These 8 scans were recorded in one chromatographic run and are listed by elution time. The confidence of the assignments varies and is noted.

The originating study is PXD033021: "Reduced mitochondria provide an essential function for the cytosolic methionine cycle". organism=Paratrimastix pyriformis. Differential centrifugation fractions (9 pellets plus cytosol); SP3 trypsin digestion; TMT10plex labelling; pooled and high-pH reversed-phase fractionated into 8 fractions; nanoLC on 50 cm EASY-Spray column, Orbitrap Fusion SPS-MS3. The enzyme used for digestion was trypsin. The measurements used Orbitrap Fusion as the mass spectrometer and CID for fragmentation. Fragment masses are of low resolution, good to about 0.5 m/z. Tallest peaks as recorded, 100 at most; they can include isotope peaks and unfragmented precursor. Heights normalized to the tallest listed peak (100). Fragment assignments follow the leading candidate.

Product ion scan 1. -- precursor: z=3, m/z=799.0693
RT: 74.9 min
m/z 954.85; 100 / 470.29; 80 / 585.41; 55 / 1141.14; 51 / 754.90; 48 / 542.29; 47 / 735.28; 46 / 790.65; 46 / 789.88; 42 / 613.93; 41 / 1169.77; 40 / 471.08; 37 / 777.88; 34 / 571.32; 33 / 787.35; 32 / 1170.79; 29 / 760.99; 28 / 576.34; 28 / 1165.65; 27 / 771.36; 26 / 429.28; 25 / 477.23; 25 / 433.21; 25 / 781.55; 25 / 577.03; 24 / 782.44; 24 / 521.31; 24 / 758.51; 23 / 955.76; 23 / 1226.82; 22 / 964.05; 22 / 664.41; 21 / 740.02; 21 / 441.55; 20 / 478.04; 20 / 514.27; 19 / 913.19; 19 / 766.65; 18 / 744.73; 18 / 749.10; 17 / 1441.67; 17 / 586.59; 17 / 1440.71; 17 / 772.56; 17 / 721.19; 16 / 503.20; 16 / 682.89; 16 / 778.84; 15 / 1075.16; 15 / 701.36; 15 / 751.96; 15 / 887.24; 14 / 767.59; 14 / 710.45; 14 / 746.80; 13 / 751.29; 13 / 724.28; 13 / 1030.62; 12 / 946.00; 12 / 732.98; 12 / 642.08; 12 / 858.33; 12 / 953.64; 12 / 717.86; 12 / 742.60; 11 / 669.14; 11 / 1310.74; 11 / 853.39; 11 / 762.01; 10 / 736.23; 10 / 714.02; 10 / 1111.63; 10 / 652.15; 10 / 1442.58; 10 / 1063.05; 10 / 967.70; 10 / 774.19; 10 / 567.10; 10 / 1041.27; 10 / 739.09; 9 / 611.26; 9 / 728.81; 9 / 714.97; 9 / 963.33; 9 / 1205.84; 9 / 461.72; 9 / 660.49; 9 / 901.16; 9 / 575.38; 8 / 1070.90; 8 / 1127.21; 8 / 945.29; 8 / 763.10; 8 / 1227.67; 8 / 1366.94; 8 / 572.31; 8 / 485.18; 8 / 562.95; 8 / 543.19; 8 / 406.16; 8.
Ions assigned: 470.29 y4, 571.32 y5 +T, 858.33 y8 +EGT, 1030.62 y10 +GD, 1226.82 y12 +PV, 613.93 y12^2, 514.27 b4, 406.16 b7^2 +APE, 953.64 b9 +AA, 1169.77 b11 +SE, 913.19 b18^2, 664.41 b6-H2O, 585.41 b5 or b11^2, 572.31 y5 iso1, 1170.79 b11 iso1, 1227.67 y12 iso1
Best hit: (+229.16)-AAAAAPEAASEPVGDEGTTPTRP
Confidence in the match: strong
Competing matches: none close
Chemical formula: C98[13C]4H164N27[15N]O38
Calculated mass: 2394.1866 Da
Share of listed intensity explained: 21%

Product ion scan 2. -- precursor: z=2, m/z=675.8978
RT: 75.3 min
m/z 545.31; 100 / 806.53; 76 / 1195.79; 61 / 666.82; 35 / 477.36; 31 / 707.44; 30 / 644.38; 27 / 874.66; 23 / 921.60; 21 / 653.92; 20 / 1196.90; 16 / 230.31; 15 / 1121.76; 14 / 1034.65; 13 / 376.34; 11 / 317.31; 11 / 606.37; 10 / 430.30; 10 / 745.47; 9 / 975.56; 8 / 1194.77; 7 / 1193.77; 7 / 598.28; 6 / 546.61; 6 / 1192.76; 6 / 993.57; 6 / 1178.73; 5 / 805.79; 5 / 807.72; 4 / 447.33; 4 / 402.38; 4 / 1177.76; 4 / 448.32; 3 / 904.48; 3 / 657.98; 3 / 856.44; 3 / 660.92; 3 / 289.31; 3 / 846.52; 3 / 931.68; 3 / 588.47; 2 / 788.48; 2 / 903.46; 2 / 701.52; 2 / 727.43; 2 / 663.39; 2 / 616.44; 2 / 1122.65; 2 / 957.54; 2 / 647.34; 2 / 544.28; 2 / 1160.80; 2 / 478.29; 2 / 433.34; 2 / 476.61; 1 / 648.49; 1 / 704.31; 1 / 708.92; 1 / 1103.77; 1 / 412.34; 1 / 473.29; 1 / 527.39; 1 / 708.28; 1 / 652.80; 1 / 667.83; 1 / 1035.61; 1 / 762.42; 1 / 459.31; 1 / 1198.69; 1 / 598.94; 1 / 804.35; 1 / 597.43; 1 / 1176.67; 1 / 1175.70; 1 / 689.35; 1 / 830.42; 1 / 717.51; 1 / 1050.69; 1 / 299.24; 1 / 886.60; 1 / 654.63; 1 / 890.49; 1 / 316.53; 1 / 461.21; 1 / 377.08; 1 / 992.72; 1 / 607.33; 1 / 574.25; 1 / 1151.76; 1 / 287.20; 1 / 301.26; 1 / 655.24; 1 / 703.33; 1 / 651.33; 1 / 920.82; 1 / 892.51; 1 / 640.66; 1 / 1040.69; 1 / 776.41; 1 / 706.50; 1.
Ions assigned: 376.34 y1 +K(+229.16), 477.36 y2 +T, 606.37 y3 +E, 707.44 y4 +T, 806.53 y5 +V, 921.60 y6 +D, 1034.65 y7 +L, 317.31 b1 +(+229.16)-S, 430.30 b2 +L, 545.31 b3 +D, 644.38 b4 +V, 745.47 b5 +T, 874.66 b6 +E, 975.56 b7 +T, 588.47 y3-H2O, 788.48 y5-H2O, 903.46 y6-H2O, 904.48 y6-NH3, 856.44 b6-H2O, 289.31 a1, 402.38 a2, 846.52 a6, 666.82 precursor-H2O^2, 478.29 y2 iso1, 607.33 y3 iso1, 708.28 y4 iso1, 807.72 y5 iso1, 1035.61 y7 iso1
Best hit: (+229.16)-SLDVTETK(+229.16)
Confidence in the match: very strong
Competing matches: none close
Chemical formula: C53[13C]8H105N11[15N]2O20
Calculated mass: 1349.7808 Da
Share of listed intensity explained: 64%

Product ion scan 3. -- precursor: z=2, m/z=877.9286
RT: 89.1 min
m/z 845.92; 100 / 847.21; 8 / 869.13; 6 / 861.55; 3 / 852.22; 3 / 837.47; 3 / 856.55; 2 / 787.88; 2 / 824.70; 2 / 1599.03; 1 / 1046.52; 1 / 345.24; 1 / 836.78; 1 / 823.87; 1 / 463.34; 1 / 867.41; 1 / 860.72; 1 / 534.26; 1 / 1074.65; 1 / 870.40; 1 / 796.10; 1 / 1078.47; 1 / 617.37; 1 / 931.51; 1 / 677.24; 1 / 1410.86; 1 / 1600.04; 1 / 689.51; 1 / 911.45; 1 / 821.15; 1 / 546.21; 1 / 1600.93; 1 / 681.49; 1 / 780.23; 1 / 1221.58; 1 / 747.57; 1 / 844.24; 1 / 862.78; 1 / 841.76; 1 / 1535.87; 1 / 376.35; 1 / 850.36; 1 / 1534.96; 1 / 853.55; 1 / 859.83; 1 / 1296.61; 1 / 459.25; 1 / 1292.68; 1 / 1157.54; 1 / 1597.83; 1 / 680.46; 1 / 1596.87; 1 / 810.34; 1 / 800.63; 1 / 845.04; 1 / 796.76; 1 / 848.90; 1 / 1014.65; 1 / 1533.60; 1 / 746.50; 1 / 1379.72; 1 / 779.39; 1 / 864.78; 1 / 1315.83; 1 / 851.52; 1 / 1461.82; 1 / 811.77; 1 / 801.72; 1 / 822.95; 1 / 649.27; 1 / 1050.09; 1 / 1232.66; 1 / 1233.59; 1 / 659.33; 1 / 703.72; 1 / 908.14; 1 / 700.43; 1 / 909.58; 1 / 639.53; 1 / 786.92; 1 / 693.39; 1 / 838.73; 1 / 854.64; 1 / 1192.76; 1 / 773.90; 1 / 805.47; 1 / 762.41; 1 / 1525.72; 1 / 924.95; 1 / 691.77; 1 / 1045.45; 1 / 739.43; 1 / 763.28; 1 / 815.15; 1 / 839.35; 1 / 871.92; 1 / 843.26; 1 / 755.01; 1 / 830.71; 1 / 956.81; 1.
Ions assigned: 869.13 precursor-H2O^2
Best hit: (+229.16)-DNSMFSYM(+15.99)ASK(+229.16)
Confidence in the match: weak
Competing matches: (+229.16)-DNSM(+15.99)FSYMASK(+229.16) (very weak)

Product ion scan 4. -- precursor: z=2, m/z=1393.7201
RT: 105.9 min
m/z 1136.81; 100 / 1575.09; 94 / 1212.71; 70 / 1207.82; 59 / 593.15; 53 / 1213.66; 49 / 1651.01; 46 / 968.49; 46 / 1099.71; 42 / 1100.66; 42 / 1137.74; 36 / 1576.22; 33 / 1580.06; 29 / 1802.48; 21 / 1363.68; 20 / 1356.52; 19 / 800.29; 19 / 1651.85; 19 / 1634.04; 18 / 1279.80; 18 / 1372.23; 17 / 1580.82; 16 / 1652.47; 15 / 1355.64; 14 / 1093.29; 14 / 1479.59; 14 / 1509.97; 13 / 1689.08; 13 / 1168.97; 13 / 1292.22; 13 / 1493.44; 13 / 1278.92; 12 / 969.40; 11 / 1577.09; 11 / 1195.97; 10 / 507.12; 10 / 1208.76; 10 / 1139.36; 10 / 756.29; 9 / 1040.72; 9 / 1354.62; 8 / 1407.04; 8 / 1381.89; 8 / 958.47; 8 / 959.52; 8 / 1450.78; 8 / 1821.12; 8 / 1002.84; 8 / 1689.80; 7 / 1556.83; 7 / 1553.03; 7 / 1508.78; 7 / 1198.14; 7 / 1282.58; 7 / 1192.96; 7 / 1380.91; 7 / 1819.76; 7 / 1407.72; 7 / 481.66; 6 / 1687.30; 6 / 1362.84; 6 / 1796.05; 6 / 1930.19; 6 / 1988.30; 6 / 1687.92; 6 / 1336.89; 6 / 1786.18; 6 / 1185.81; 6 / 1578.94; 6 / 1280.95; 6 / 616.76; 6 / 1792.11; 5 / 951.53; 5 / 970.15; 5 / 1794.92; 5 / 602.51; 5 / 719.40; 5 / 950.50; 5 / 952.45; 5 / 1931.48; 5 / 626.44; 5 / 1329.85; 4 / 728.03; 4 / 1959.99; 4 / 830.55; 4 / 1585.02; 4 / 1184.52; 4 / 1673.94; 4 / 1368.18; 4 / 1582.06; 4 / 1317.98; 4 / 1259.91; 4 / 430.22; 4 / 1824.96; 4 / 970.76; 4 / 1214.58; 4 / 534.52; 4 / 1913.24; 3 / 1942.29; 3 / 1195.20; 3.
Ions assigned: 430.22 y4, 602.51 y6 +AT, 800.29 y8 +PT, 968.49 y10 +PA, 1136.81 y12 +PA, 1207.82 y13 +A, 1278.92 y14 +A, 1407.04 y15 +Q, 1575.09 y17 +PA, 1930.19 y20 +QNL, 593.15 b3 +(+229.16)-TFD, 756.29 b4 +Y, 1099.71 b7 +TQN, 1212.71 b8 +L, 1380.91 b10 +PA, 1508.78 b11 +Q, 1580.06 b12 +A, 1651.01 b13 +A, 1556.83 y17-H2O, 1913.24 y20-NH3, 1362.84 b10-H2O, 1363.68 b10-NH3, 1634.04 b13-NH3, 969.40 y10 iso1, 1137.74 y12 iso1, 1208.76 y13 iso1, 1213.66 b8 iso1, 1576.22 y17 iso1, 1651.85 b13 iso1
Best hit: (+229.16)-TFDYTQNLPAQAAPAPAPTATSAPR
Confidence in the match: very strong
Competing matches: none close
Chemical formula: C121[13C]4H193N32[15N]O39
Calculated mass: 2785.4238 Da
Share of listed intensity explained: 59%

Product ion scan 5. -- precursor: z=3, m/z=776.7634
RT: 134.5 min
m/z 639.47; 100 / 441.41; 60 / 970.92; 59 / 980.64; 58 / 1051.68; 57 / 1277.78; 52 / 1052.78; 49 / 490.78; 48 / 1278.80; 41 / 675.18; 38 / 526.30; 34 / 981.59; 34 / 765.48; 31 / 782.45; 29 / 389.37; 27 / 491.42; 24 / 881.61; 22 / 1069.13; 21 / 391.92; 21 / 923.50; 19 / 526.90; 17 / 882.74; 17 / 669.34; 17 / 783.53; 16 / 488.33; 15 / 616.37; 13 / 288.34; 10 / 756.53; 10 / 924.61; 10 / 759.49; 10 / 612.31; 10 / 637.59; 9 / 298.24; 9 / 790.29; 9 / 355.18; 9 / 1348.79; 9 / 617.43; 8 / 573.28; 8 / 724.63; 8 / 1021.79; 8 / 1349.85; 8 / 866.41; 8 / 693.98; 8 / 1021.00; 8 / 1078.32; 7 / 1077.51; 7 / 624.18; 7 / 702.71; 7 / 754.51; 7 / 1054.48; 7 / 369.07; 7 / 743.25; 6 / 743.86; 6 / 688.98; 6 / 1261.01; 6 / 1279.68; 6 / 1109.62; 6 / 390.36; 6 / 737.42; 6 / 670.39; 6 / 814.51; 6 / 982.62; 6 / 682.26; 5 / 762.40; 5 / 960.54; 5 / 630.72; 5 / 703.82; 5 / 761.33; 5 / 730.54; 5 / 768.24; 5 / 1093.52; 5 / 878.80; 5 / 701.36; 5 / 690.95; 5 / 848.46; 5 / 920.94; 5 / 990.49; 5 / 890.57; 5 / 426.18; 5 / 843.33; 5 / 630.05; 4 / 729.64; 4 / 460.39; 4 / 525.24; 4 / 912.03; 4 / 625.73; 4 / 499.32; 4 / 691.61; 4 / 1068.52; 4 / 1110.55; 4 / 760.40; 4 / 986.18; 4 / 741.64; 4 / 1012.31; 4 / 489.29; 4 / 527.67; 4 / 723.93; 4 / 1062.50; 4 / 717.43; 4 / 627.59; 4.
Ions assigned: 288.34 y2 +IR, 389.37 y3 +T, 488.33 y4 +V, 616.37 y5 +Q, 866.41 y7 +SY, 923.50 y8 +G, 1109.62 y10 +EG, 1277.78 y12 +PA, 639.47 y12^2, 724.63 y14^2 +VA, 1021.79 y20^2, 499.32 b3 +(+229.16)-GDP, 612.31 b4 +L, 669.34 b5 +G, 782.45 b6 +L, 391.92 b6^2, 881.61 b7 +V, 441.41 b7^2, 1051.68 b9 +VA, 970.92 b18^2, 490.78 y9^2 or b8^2, 675.18 y13^2 or b12^2, 980.64 b8 or y9, 1348.79 b12 or y13, 489.29 y4 iso1, 670.39 b5 iso1, 783.53 b6 iso1, 924.61 y8 iso1, 1110.55 y10 iso1, 1278.80 y12 iso1
Best hit: (+229.16)-GDPLGLVVAPAEGGSYQVTIR
Confidence in the match: very strong
Competing matches: none close
Chemical formula: C101[13C]4H171N26[15N]O32
Calculated mass: 2327.2688 Da
Share of listed intensity explained: 57%

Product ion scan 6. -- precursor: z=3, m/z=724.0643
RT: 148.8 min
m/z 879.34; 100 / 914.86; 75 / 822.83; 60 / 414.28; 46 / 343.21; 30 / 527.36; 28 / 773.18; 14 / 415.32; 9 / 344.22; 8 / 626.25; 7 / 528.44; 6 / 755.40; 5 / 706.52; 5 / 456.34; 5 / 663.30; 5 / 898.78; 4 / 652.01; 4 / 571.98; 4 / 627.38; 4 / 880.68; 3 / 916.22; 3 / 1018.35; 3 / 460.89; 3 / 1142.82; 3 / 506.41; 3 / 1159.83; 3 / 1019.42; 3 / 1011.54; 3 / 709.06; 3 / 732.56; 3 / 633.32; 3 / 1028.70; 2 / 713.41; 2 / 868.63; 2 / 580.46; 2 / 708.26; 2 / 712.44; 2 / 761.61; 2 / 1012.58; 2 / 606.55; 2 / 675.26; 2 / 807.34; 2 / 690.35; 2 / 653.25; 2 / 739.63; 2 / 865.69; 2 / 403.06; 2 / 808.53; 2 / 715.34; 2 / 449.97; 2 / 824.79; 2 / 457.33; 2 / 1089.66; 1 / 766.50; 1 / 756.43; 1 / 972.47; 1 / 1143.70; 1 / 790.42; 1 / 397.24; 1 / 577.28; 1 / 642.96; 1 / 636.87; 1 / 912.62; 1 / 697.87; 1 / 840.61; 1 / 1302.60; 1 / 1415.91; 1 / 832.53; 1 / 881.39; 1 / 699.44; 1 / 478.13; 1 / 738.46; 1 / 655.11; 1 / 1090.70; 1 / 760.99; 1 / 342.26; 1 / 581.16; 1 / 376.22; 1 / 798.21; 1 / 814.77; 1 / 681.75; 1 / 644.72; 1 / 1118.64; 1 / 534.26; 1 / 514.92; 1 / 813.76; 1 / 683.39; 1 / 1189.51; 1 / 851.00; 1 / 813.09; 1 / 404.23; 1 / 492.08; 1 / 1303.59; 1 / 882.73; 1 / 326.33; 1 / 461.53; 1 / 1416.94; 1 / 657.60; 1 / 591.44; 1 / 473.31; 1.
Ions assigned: 414.28 y4, 626.25 y6 +VI, 755.40 y7 +E, 868.63 y8 +L, 1028.70 y9 +C(+57.02), 580.46 y10^2 +M, 456.34 b2 +(+229.16)-LL, 652.01 b10^2, 773.18 b12^2 +LE, 879.34 b14^2 +VI, 343.21 y3 or b1, 527.36 y5 or b3, 822.83 y15^2 or b13^2, 914.86 y17^2 or b15^2, 415.32 y4 iso1, 457.33 b2 iso1, 627.38 y6 iso1, 756.43 y7 iso1
Best hit: (+229.16)-LLAPGGC(+57.02)IMC(+57.02)LEVIAPAR
Confidence in the match: very strong
Competing matches: none close
Chemical formula: C92[13C]4H165N24[15N]O25S3
Calculated mass: 2169.1675 Da
Share of listed intensity explained: 72%

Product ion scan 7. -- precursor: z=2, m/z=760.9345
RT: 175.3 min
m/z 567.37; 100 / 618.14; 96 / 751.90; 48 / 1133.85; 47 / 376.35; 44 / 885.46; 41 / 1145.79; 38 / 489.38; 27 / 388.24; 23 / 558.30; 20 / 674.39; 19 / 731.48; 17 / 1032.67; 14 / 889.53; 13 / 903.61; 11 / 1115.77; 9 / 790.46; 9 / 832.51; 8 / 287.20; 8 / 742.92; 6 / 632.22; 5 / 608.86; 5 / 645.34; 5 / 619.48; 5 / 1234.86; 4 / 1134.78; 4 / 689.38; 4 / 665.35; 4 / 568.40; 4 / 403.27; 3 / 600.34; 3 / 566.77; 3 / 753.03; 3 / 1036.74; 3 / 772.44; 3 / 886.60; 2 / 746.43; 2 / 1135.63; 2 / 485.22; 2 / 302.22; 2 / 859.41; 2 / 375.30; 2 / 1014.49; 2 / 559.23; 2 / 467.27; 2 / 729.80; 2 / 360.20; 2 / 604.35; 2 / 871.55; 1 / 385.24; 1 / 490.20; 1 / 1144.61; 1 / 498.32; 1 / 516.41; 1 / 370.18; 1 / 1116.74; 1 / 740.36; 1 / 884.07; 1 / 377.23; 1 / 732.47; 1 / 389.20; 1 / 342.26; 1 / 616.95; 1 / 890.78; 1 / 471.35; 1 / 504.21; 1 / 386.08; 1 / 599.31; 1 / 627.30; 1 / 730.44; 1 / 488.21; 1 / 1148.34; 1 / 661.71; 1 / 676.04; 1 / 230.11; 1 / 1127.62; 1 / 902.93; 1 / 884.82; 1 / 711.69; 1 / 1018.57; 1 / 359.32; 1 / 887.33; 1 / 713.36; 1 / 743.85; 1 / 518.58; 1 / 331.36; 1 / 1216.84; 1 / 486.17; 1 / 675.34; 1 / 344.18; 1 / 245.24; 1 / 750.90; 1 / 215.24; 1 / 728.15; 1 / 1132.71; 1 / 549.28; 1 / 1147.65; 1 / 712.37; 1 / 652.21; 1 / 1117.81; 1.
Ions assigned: 376.35 y1 +K(+229.16), 489.38 y2 +I, 731.48 y4 +IE, 832.51 y5 +T, 889.53 y6 +G, 1036.74 y7 +F, 1133.85 y8 +P, 567.37 y8^2, 1234.86 y9 +T, 618.14 y9^2, 674.39 y10^2 +I, 287.20 b2 +(+42.01)-MI, 388.24 b3 +T, 632.22 b5 +PF, 689.38 b6 +G, 790.46 b7 +T, 903.61 b8 +I, 1032.67 b9 +E, 1145.79 b10 +I, 600.34 y3-H2O, 1115.77 y8-H2O, 558.30 y8-H2O^2, 772.44 b7-H2O, 885.46 b8-H2O, 751.90 precursor-H2O^2, 377.23 y1 iso1, 389.20 b3 iso1, 490.20 y2 iso1, 732.47 y4 iso1, 886.60 b8-H2O iso1, 1134.78 y8 iso1
Best hit: (+42.01)-MITPFGTIEIK(+229.16)
Confidence in the match: very strong
Competing matches: none close
Chemical formula: C68[13C]4H118N13[15N]O19S
Calculated mass: 1519.8523 Da
Share of listed intensity explained: 87%

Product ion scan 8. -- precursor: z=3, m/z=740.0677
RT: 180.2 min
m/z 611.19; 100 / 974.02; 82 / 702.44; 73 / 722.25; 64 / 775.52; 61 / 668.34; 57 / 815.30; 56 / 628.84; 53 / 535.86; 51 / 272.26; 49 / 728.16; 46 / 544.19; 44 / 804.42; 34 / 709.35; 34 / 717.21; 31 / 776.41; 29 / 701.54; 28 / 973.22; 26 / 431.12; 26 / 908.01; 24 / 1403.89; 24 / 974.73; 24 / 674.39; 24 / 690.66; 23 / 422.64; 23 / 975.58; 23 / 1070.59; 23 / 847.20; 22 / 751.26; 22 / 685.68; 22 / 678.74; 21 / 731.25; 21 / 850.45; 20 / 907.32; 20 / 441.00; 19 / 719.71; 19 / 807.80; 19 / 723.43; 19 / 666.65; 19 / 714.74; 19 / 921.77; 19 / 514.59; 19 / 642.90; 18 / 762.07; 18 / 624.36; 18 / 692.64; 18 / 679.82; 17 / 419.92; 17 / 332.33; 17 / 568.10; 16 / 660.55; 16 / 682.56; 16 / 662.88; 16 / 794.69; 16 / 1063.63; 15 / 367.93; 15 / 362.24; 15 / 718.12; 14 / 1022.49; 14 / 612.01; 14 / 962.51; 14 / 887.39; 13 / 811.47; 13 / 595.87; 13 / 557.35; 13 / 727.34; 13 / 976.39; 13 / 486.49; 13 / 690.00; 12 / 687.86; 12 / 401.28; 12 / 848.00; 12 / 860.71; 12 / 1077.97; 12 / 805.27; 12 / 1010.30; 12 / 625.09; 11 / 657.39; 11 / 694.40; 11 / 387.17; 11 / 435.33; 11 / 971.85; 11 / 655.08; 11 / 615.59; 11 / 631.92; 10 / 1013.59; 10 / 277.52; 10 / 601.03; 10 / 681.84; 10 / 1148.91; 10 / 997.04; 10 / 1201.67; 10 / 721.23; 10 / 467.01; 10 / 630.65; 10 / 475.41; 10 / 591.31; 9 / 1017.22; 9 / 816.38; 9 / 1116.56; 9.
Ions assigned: 272.26 y2 +PR, 401.28 y3 +E, 611.19 y5 +PL, 668.34 y6 +G, 815.30 y7 +F, 962.51 y8 +F, 624.36 y11^2 +VDA, 1070.59 b8, 535.86 b8^2, 628.84 b10^2 +DA, 702.44 b11^2 +F, 804.42 b13^2 +FG, 974.02 b16^2 +PLE, 1022.49 b17^2 +P, 612.01 y5 iso1, 816.38 y7 iso1
Best hit: (+229.16)-LSGVWAQVDAFFGPLEPR
Confidence in the match: very strong
Competing matches: none close
Chemical formula: C102[13C]4H157N24[15N]O27
Calculated mass: 2217.1785 Da
Share of listed intensity explained: 30%